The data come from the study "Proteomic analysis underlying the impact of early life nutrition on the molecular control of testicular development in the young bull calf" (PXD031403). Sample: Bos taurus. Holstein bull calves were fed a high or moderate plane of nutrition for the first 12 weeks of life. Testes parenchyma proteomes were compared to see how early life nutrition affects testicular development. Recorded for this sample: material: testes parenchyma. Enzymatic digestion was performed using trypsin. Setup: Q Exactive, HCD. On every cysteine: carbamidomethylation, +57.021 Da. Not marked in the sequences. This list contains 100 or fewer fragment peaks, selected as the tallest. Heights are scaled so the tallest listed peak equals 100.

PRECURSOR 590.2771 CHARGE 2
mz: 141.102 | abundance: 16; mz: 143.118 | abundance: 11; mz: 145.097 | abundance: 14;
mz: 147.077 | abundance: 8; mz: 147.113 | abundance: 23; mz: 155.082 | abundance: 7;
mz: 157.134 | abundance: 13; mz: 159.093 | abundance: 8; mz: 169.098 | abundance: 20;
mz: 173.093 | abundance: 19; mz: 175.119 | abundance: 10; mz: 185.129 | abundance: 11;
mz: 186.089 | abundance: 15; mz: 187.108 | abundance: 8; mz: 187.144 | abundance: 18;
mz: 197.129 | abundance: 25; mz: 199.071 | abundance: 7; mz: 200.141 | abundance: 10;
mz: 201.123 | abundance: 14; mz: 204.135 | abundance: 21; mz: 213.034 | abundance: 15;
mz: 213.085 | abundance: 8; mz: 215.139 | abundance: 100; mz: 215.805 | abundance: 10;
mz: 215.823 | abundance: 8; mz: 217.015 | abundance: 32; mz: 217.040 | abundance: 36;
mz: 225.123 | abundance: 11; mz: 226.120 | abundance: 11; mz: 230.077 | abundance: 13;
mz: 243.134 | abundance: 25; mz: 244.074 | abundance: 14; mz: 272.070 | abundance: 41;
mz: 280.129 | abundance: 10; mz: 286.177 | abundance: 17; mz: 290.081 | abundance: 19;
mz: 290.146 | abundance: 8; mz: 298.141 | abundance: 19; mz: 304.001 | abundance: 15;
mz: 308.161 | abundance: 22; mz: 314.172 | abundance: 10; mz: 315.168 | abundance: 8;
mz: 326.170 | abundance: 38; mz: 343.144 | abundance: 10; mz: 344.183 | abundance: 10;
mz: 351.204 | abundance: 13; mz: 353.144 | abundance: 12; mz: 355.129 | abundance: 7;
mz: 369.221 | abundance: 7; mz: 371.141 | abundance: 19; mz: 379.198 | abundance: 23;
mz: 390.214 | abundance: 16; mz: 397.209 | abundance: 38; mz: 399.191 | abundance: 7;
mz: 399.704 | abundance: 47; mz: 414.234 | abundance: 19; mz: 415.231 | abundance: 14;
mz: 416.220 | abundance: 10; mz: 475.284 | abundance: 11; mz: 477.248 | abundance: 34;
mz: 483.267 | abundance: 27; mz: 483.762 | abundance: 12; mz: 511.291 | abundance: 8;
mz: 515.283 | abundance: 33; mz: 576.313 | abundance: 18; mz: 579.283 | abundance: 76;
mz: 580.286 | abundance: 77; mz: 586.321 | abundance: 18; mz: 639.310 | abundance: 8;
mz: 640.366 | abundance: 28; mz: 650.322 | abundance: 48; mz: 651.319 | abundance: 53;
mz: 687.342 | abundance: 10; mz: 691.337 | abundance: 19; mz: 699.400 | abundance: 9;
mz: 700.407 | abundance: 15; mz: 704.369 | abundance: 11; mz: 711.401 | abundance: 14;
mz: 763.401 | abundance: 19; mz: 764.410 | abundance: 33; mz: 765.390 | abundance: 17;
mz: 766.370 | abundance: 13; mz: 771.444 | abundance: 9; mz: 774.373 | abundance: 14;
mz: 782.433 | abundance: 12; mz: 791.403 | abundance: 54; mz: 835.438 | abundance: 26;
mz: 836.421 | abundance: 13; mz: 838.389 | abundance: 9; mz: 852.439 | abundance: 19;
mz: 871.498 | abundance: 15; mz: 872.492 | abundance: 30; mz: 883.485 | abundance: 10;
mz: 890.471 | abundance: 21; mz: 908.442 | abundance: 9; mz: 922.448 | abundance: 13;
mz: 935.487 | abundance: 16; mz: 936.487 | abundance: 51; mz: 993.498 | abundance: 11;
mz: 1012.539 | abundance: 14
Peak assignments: 147.113 y1 +K, 204.135 y2 +G, 390.214 y3 +W, 477.248 y4 +S, 576.313 y5 +V, 704.369 y6 +Q, 791.403 y7 +S, 890.471 y8 +V, 290.081 b2 +EC, 187.108 y2-NH3, 687.342 y6-NH3, 774.373 y7-NH3, 272.070 b2-H2O, 371.141 b3-H2O, 159.093 imm W
Proposed sequence: ECVSQVSWGK
Conf.: 99%
PTMs: only the fixed ones; Calculated monoisotopic mass: 1178.5390 Da; Share of listed intensity explained: 16%; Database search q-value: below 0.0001; Neutral mass: 1178.540 Da; Stretches of unproven order: E1-C2
Likely interfering peptide: EITALAPSTM(+15.99)K [z=2] - 243.134 b2, 344.183 b3, 579.283 y5, 650.322 y6, 763.401 y7, 935.487 y9